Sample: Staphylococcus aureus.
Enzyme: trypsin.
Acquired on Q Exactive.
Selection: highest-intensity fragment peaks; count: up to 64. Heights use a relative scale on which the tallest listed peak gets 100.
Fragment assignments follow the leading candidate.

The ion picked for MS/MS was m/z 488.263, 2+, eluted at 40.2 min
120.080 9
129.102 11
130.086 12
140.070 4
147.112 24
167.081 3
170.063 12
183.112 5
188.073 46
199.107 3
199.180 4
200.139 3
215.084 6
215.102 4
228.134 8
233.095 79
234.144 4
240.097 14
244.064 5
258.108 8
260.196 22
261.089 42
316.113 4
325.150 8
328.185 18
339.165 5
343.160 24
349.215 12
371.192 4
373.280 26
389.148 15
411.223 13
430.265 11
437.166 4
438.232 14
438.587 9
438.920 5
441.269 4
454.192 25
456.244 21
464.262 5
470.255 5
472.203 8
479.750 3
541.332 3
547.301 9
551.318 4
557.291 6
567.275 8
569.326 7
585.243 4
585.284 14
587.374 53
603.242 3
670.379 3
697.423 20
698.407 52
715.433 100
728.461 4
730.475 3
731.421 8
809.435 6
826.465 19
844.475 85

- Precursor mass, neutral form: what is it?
  With 1.00728 as the proton mass, (m/z − 1.00728) × 2 = 974.511 Da.

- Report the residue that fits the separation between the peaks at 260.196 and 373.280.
  The difference is 113.084, which corresponds to leucine or isoleucine (L/I), residue mass 113.084.

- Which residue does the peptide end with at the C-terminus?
  Lysine [K].

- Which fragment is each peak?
  * 129.102 = y(1)-H2O
* 130.086 = y(1)-NH3
* 147.112 = y(1)
* 200.139 = int QV-CO
* 215.102 = int VD
* 228.134 = int QV
* 233.095 = a(2)
* 240.097 = int EQ-H2O
* 258.108 = int EQ
* 260.196 = y(2)
* 261.089 = b(2)
* 328.185 = int VDL
* 343.160 = int QVD
* 349.215 = y(6)-H2O^2
* 373.280 = y(3)
* 389.148 = b(3)
* 441.269 = int VDLI
* 456.244 = int QVDL
* 472.203 = int EQVD
* 479.750 = prec-NH3^2
* 587.374 = y(5)
* 603.242 = b(5)
* 697.423 = y(6)-H2O
* 698.407 = y(6)-NH3
* 715.433 = y(6)
* 826.465 = y(7)-H2O
* 844.475 = y(7)

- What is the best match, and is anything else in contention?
  MEQVDLIK
Match confidence: 0.99